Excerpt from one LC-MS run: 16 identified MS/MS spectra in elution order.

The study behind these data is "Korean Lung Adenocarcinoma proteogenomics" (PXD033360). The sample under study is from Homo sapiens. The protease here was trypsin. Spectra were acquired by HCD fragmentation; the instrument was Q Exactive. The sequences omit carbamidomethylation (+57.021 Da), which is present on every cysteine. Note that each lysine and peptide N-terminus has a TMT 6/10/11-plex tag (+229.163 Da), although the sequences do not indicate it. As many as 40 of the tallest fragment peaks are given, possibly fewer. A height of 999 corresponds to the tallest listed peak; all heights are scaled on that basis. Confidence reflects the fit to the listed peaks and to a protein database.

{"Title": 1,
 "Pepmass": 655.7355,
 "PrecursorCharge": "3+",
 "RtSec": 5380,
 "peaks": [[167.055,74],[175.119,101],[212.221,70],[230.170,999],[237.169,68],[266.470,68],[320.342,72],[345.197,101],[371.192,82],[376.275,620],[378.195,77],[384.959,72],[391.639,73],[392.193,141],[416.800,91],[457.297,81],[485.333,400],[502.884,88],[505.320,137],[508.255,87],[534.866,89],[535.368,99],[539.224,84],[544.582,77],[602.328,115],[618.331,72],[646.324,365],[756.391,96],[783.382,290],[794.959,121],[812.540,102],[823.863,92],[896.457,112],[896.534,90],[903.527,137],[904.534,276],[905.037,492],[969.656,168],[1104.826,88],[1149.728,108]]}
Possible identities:
#1 ETGEHLVHVKK via the M+1 peak	99%
Cleavages seen: 6 of 10
Labelled peaks: 376.275 y1, 416.800 y3++, 969.656 y4, 485.333 y4++, 534.866 y5++, 646.324 b4, 783.382 b5, 392.193 b5++, 896.457 b6, 794.959 b10++, 618.331 a4, 230.170 tag ion, 535.368 y5++ isotope

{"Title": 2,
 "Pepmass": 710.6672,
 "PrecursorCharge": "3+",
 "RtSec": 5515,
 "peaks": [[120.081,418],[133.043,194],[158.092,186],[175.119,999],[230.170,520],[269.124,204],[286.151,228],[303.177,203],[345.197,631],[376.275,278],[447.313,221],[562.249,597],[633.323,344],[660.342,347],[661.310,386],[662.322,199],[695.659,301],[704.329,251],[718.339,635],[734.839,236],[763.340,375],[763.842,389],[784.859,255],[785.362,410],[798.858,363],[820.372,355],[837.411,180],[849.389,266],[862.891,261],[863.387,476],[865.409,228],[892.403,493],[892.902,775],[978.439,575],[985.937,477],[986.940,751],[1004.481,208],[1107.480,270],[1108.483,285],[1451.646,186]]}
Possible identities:
#1 DCGVGFREGTCGAQTQR via the M+2 peak	99%
Cleavages seen: 13 of 16
Labelled peaks: 175.119 y1, 303.177 y2, 660.342 y6, 820.372 y7, 978.439 y9, 1107.480 y10, 892.403 y16++, 345.197 b1, 562.249 b3, 718.339 b5, 865.409 b6, 763.340 b12++, 798.858 b13++, 862.891 b14++, 158.092 y1-NH3, 286.151 y2-NH3, 1004.481 b7-NH3, 837.411 a6, 704.329 precursor-NH3+++, 120.081 immonium F, 133.043 immonium C(cam), 230.170 tag ion, 763.842 b12++ isotope, 863.387 b14++ isotope, 892.902 y16++ isotope, 1108.483 y10 isotope

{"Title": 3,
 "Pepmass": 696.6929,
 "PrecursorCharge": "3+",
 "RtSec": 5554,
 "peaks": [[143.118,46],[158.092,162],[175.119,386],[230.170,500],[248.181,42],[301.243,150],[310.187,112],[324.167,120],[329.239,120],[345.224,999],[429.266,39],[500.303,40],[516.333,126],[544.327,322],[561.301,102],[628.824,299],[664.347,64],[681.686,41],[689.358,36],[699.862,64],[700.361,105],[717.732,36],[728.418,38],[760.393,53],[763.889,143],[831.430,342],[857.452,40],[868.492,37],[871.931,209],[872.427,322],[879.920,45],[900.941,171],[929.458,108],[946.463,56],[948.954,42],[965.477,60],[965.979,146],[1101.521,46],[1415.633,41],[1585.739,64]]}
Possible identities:
#1 VGGTPSREQDAAQTDGLR via the M+1 peak	99%
Cleavages seen: 10 of 17
Labelled peaks: 175.119 y1, 345.224 y3, 561.301 y5, 689.358 y6, 760.393 y7, 831.430 y8, 946.463 y9, 879.920 y17++, 329.239 b1, 544.327 b4, 728.418 b6, 628.824 b10++, 664.347 b11++, 699.862 b12++, 763.889 b13++, 871.931 b15++, 158.092 y1-NH3, 301.243 a1, 516.333 a4, 230.170 tag ion, 700.361 b12++ isotope, 872.427 b15++ isotope

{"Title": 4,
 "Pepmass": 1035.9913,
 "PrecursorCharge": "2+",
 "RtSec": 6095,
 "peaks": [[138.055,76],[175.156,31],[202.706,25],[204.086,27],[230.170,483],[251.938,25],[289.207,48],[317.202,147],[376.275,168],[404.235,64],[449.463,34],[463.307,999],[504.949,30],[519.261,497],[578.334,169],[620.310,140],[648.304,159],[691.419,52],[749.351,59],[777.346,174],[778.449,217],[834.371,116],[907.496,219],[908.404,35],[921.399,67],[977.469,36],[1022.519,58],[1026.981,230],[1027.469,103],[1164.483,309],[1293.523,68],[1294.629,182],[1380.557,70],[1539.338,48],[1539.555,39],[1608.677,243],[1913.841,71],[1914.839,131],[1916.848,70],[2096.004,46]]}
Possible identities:
#1 SSDEEGSQDESLDSK	99%
Cleavages seen: 14 of 14 | Peptide ends: one end was not made by the enzyme
Labelled peaks: 376.275 y1, 463.307 y2, 578.334 y3, 691.419 y4, 778.449 y5, 907.496 y6, 1022.519 y7, 1294.629 y10, 317.202 b1, 404.235 b2, 519.261 b3, 648.304 b4, 777.346 b5, 834.371 b6, 921.399 b7, 1164.483 b9, 1293.523 b10, 1380.557 b11, 1608.677 b13, 289.207 a1, 620.310 a4, 749.351 a5, 1026.981 precursor-H2O++, 1027.469 precursor-NH3++, 230.170 tag ion

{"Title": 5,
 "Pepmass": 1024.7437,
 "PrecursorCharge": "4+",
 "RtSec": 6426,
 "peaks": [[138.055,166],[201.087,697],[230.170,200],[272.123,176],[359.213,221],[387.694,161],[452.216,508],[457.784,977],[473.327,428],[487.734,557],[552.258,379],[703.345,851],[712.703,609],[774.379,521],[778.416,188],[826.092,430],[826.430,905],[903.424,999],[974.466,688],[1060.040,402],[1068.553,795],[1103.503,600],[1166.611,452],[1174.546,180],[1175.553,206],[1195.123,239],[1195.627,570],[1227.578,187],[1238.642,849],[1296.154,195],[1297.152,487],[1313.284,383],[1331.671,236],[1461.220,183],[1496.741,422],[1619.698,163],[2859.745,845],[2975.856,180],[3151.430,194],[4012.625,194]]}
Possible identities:
#1 EASGEAEAEAEEADSGPVPGGERPAGEGQGEPTSRPK via the M+2 peak	90%
Cleavages seen: 15 of 36
Labelled peaks: 473.327 y2, 457.784 y6++, 1068.553 y19++, 712.703 y19+++, 1166.611 y21++, 1195.123 y22++, 1238.642 y23++, 826.092 y23+++, 1296.154 y24++, 1331.671 y25++, 359.213 b1, 703.345 b5, 774.379 b6, 903.424 b7, 974.466 b8, 1103.503 b9, 1174.546 b10, 1060.040 y19-NH3++, 201.087 int. EA, 272.123 int. AEA, 230.170 tag ion, 826.430 y23+++ isotope, 1175.553 b10 isotope, 1195.627 y22++ isotope

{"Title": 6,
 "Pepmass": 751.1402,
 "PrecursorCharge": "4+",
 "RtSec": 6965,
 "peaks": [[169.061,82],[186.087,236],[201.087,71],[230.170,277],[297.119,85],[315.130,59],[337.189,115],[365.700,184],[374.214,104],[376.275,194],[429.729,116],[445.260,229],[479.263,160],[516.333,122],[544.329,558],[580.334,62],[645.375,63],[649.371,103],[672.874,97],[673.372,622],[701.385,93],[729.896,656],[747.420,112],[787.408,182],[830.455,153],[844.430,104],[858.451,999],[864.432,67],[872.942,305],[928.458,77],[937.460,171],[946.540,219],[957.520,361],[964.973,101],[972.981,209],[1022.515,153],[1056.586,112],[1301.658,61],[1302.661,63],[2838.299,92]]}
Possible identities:
#1 ASGVEGQVVAEGNDGGGGAGRPSLGSEK via the M+1 peak	99%
Cleavages seen: 17 of 27
Labelled peaks: 376.275 y1, 649.371 y4, 946.540 y7, 580.334 y9++, 672.874 y12++, 701.385 y13++, 729.896 y14++, 787.408 y15++, 844.430 y16++, 872.942 y17++, 937.460 y18++, 972.981 y19++, 1022.515 y20++, 445.260 b3, 544.329 b4, 673.372 b5, 858.451 b7, 957.520 b8, 1056.586 b9, 864.432 y17-NH3++, 928.458 y18-H2O++, 516.333 a4, 645.375 a5, 830.455 a7, 186.087 int. GQ, 201.087 int. AE, 297.119 int. EGQ-H2O, 315.130 int. EGQ, 230.170 tag ion

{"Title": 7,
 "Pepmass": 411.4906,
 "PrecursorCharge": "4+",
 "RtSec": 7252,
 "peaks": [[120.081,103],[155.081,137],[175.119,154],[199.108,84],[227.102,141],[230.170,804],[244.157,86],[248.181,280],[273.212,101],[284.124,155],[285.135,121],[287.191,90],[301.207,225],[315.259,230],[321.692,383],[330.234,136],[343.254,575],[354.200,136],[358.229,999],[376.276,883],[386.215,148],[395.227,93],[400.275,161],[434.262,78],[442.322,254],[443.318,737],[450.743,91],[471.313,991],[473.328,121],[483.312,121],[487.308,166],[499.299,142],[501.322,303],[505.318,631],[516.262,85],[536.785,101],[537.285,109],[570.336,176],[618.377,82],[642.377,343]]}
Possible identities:
#1 AGLVGPEFHEK via the M+1 peak	99%
Cleavages seen: 8 of 10
Labelled peaks: 376.276 y1, 505.318 y2, 642.377 y3, 321.692 y3++, 395.227 y4++, 536.785 y7++, 301.207 b1, 358.229 b2, 471.313 b3, 487.308 y2-H2O, 244.157 y2-H2O++, 450.743 y5-H2O++, 273.212 a1, 330.234 a2, 443.318 a3, 155.081 int. GP, 199.108 int. PE-CO, 227.102 int. PE, 284.124 int. GPE, 285.135 int. FH, 120.081 immonium F, 230.170 tag ion, 537.285 y7++ isotope

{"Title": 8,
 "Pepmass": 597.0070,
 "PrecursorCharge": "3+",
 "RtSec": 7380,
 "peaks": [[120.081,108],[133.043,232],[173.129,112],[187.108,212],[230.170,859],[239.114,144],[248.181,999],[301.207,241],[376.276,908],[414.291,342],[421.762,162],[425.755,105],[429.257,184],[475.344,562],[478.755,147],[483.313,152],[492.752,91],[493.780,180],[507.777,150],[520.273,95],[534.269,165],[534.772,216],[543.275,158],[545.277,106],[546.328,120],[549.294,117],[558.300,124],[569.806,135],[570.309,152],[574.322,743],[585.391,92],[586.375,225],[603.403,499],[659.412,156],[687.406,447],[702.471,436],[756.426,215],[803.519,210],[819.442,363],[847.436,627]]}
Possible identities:
#1 ALCLCHTVQVK via the M+2 peak	99%
Cleavages seen: 10 of 10
Labelled peaks: 376.276 y1, 475.344 y2, 603.403 y3, 702.471 y4, 803.519 y5, 301.207 b1, 414.291 b2, 574.322 b3, 687.406 b4, 847.436 b5, 492.752 b6++, 543.275 b7++, 585.391 y3-H2O, 586.375 y3-NH3, 534.269 b7-H2O++, 546.328 a3, 659.412 a4, 819.442 a5, 239.114 int. HT, 133.043 immonium C(cam), 230.170 tag ion, 534.772 b7-H2O++ isotope

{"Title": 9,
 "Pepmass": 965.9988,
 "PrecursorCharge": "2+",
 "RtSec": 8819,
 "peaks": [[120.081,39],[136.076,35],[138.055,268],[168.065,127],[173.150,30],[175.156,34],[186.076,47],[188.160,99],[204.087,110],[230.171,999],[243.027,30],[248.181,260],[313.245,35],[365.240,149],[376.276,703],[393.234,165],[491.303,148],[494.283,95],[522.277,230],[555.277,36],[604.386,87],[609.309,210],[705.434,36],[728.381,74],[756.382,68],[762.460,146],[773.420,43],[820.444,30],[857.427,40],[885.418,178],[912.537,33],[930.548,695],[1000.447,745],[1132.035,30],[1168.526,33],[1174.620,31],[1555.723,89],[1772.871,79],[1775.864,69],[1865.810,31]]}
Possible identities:
#1 YESFEDPAGTIDK via the M+1 peak	99%
Cleavages seen: 11 of 12
Labelled peaks: 376.276 y1, 491.303 y2, 604.386 y3, 705.434 y4, 762.460 y5, 930.548 y7, 1174.620 y9, 393.234 b1, 522.277 b2, 609.309 b3, 756.382 b4, 885.418 b5, 1000.447 b6, 1168.526 b8, 912.537 y7-H2O, 365.240 a1, 494.283 a2, 728.381 a4, 857.427 a5, 555.277 int. PAGTID, 120.081 immonium F, 136.076 immonium Y, 230.171 tag ion

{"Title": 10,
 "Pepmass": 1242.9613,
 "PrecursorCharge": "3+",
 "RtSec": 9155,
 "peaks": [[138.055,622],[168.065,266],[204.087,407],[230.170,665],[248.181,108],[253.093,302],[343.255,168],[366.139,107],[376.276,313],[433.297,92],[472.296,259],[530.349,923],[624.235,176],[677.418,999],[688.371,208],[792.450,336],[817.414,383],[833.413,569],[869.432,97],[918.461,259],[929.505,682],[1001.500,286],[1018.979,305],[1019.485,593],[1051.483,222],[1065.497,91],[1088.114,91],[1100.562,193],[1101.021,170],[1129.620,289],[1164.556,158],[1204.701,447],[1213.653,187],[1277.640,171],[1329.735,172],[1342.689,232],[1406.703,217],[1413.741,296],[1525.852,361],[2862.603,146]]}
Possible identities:
#1 LESEETM[Oxidation]VLEAHDAQ[Deamidated]GDVPVTVTVHDFPGK via the M+1 peak	85%
#2 anything else	15%
Cleavages seen: 19 of 29
Labelled peaks: 376.276 y1, 433.297 y2, 530.349 y3, 677.418 y4, 792.450 y5, 929.505 y6, 1129.620 y8, 1329.735 y10, 1525.852 y12, 343.255 b1, 472.296 b2, 688.371 b4, 817.414 b5, 918.461 b6, 1065.497 b7, 1164.556 b8, 1277.640 b9, 1406.703 b10, 1051.483 b17++, 1001.500 b7-CH4SO, 1100.562 b8-CH4SO, 1213.653 b9-CH4SO, 1342.689 b10-CH4SO, 253.093 int. HD, 230.170 tag ion

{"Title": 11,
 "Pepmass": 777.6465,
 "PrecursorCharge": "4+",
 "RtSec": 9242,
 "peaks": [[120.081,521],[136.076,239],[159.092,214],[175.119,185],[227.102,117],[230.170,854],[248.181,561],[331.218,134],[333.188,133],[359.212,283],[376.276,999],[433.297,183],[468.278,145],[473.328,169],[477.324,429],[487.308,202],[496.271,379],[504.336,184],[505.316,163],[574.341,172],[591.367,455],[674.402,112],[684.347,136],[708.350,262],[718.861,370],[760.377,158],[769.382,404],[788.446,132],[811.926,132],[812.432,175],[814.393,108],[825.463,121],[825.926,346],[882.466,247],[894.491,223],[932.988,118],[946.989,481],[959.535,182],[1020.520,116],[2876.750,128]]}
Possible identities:
#1 EHPDAWTRVDTILEFSQNM[Oxidation]NTK via the M+1 peak	95%
Cleavages seen: 12 of 21
Labelled peaks: 376.276 y1, 477.324 y2, 591.367 y3, 359.212 b1, 496.271 b2, 708.350 b4, 718.861 b10++, 769.382 b11++, 825.926 b12++, 882.466 b13++, 946.989 b14++, 1020.520 b15++, 574.341 y3-NH3, 674.402 y4-CH4SO, 788.446 y5-CH4SO, 760.377 b11-H2O++, 331.218 a1, 468.278 a2, 120.081 immonium F, 159.092 immonium W, 230.170 tag ion

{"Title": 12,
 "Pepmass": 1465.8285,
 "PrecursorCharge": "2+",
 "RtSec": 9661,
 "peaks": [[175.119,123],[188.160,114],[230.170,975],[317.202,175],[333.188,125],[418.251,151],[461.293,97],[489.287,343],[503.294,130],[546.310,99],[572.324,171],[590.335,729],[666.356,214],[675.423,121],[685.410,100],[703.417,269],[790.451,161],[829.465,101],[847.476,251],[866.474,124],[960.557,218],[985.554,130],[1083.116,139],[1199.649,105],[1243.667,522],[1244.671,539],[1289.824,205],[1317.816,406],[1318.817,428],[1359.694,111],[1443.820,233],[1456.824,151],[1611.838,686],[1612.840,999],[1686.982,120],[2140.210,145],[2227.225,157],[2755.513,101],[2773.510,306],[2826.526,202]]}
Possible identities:
#1 STATISGLKPGVDYTITVYAVTGR via the M+2 peak	99%
Cleavages seen: 15 of 23
Labelled peaks: 175.119 y1, 333.188 y3, 503.294 y5, 666.356 y6, 866.474 y8, 1243.667 y11, 1611.838 y15, 317.202 b1, 418.251 b2, 489.287 b3, 590.335 b4, 703.417 b5, 790.451 b6, 847.476 b7, 960.557 b8, 1317.816 b9, 572.324 b4-H2O, 685.410 b5-H2O, 829.465 b7-H2O, 461.293 a3, 675.423 a5, 1289.824 a9, 230.170 tag ion, 1244.671 y11 isotope, 1318.817 b9 isotope, 1612.840 y15 isotope

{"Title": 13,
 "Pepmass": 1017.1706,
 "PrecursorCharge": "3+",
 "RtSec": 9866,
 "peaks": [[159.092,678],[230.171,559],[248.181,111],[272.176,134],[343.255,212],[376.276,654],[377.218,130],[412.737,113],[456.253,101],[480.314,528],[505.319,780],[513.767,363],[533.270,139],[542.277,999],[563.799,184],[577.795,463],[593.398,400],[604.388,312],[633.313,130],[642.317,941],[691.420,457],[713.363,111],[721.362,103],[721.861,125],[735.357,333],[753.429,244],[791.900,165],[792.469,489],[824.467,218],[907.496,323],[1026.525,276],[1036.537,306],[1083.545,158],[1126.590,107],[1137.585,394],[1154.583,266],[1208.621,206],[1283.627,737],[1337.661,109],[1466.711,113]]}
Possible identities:
#1 LHICASDGAEWLEEATEDTSVEK via the M+1 peak	99%
Cleavages seen: 22 of 22
Labelled peaks: 376.276 y1, 505.319 y2, 604.388 y3, 691.420 y4, 792.469 y5, 907.496 y6, 1036.537 y7, 1137.585 y8, 1208.621 y9, 1337.661 y10, 1466.711 y11, 343.255 b1, 480.314 b2, 593.398 b3, 753.429 b4, 377.218 b4++, 824.467 b5, 412.737 b5++, 456.253 b6++, 1026.525 b7, 513.767 b7++, 1083.545 b8, 542.277 b8++, 1154.583 b9, 577.795 b9++, 1283.627 b10, 642.317 b10++, 735.357 b11++, 791.900 b12++, 533.270 b8-H2O++, 633.313 b10-H2O++, 1126.590 a9, 159.092 immonium W, 230.171 tag ion

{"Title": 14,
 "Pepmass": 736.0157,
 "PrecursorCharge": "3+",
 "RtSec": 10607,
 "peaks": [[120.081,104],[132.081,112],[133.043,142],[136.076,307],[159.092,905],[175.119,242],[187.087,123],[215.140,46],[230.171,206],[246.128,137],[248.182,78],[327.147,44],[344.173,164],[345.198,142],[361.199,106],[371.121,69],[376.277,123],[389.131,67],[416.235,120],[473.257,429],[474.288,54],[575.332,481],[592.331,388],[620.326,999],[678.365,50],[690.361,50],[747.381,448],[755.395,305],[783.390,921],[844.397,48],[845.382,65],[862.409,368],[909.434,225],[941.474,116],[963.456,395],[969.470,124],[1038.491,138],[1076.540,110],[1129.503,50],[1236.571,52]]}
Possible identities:
#1 DAGFYWCLTN[Deamidated]GDTLWR via the M+1 peak	90%
Cleavages seen: 15 of 15
Labelled peaks: 175.119 y1, 361.199 y2, 474.288 y3, 575.332 y4, 690.361 y5, 747.381 y6, 862.409 y7, 963.456 y8, 1076.540 y9, 1236.571 y10, 345.198 b1, 416.235 b2, 473.257 b3, 620.326 b4, 783.390 b5, 969.470 b6, 1129.503 b7, 344.173 y2-NH3, 844.397 y7-H2O, 845.382 y7-NH3, 592.331 a4, 755.395 a5, 941.474 a6, 215.140 int. LT, 389.131 int. TN[Deamidated]GD, 120.081 immonium F, 133.043 immonium C(cam), 136.076 immonium Y, 159.092 immonium W, 230.171 tag ion

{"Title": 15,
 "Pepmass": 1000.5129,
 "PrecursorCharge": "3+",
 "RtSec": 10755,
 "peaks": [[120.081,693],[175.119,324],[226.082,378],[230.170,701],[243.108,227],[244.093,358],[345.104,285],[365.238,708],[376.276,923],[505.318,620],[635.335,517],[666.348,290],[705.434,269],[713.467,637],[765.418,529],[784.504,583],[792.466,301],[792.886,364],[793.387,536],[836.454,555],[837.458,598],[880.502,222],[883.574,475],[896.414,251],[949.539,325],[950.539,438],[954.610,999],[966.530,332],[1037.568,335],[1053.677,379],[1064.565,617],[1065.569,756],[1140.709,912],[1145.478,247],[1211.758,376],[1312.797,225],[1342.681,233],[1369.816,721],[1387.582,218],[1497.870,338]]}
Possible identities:
#1 NQYCTFNDDIQGTASVAVAGLLAALR via the M+2 peak	95%
Cleavages seen: 14 of 25
Labelled peaks: 175.119 y1, 713.467 y7, 784.504 y8, 883.574 y9, 954.610 y10, 1053.677 y11, 1140.709 y12, 1211.758 y13, 1312.797 y14, 1369.816 y15, 1497.870 y16, 635.335 b3, 896.414 b5, 1387.582 b9, 345.104 int. NDD, 120.081 immonium F, 230.170 tag ion

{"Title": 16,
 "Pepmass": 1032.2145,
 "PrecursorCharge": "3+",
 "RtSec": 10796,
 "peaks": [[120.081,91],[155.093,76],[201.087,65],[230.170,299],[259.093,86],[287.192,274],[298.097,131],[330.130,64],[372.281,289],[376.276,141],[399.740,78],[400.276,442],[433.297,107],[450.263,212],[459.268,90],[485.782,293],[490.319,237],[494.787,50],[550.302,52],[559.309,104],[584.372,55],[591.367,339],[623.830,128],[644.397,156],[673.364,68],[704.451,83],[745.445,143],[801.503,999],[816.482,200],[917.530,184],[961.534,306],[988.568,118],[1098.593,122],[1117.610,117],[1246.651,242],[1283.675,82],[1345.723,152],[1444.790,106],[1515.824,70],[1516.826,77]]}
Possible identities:
#1 GLPFTATAEEVVAFFGQHCPITGGK via the M+2 peak	99%
Cleavages seen: 21 of 24
Labelled peaks: 376.276 y1, 433.297 y2, 490.319 y3, 591.367 y4, 704.451 y5, 801.503 y6, 961.534 y7, 1098.593 y8, 1283.675 y10, 287.192 b1, 400.276 b2, 644.397 b4, 745.445 b5, 816.482 b6, 917.530 b7, 988.568 b8, 1117.610 b9, 1246.651 b10, 1345.723 b11, 1444.790 b12, 1515.824 b13, 372.281 a2, 201.087 int. AE, 259.093 int. EE, 298.097 int. HC, 330.130 int. AEE, 120.081 immonium F, 230.170 tag ion, 1516.826 b13 isotope